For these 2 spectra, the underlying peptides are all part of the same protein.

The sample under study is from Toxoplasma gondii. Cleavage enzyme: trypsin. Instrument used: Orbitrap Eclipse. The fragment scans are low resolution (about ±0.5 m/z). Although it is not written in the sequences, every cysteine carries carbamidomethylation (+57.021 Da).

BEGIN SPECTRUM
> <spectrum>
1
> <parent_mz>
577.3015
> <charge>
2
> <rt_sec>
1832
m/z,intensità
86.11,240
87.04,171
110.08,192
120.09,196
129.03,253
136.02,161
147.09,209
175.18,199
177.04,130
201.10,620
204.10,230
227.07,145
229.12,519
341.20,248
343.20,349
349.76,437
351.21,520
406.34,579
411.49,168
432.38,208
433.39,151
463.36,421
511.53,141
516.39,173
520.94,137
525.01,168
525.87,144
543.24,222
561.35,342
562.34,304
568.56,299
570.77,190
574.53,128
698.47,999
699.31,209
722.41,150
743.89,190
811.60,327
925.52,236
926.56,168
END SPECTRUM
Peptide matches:
* DLNLHEVSAR 0.99
Fragment assignments:
ion	m/z
immonium L/I	86.11
immonium H	110.08
y1	175.18
a2	201.10
b2	229.12
b3	343.20
y6^2	349.76
y7^2	406.34
b7^2	411.49
y4	432.38
y8^2	463.36
y5	561.35
prec-H2O^2	568.56
y6	698.47
y6+i	699.31
b6	722.41
y7	811.60
y8	925.52
y8+i	926.56

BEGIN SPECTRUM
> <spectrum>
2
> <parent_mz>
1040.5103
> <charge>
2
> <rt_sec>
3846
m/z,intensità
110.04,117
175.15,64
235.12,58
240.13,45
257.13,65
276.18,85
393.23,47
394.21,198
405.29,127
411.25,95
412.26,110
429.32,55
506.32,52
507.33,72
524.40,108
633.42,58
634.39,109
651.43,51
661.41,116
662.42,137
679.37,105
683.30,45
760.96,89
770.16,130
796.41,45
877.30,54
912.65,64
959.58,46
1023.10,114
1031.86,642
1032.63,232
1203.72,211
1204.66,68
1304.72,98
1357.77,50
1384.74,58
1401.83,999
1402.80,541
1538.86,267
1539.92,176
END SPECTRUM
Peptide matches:
* QQATIHPTPFYLYDETR 0.99
Fragment assignments:
ion	m/z
immonium H	110.04
y1	175.15
b2-NH3	240.13
b2	257.13
y2	276.18
y3	405.29
b4-H2O	411.25
b4-NH3	412.26
b4	429.32
b5-H2O	524.40
a6	651.43
b6-H2O	661.41
b6-NH3	662.42
b6	679.37
y5	683.30
y12-H2O^2	760.96
y12^2	770.16
y6	796.41
y15^2	912.65
y7	959.58
prec-H2O^2	1031.86
y9	1203.72
y9+i	1204.66
y10	1304.72
y11-NH3	1384.74
y11	1401.83
y11+i	1402.80
y12	1538.86
y12+i	1539.92

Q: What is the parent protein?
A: Diaminopimelate decarboxylase (TGME49_278740, S8EW98).

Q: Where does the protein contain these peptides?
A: QQATIHPTPFYLYDETR (129-145), DLNLHEVSAR (399-408).

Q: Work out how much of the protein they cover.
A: Coverage by residue: 27 of 686 (4%).